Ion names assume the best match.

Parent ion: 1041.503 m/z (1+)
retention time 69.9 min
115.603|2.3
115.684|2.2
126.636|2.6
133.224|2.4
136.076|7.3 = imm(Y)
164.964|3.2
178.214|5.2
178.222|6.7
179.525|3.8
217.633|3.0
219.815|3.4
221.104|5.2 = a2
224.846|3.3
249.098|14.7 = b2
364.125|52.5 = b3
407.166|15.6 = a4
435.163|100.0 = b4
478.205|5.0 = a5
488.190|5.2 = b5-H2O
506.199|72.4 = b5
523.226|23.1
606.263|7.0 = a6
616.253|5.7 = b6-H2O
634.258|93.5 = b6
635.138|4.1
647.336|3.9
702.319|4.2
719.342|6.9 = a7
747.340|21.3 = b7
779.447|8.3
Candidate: [Gln->pyro-Glu]-QHDAAQLYL 99%
From protein: Ubl carboxyl-terminal hydrolase 18 (USP18, Q9UMW8)
Position in protein: 137-145
Organism: Homo sapiens

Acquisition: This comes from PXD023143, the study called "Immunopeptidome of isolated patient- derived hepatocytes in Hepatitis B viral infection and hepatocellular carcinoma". The analysed material came from Homo sapiens. Experimental condition: extract: HLA-I bound peptides (immunoprecipitation). Which protease was used? None; the peptides were measured undigested. Acquisition: HCD on Orbitrap Fusion Lumos.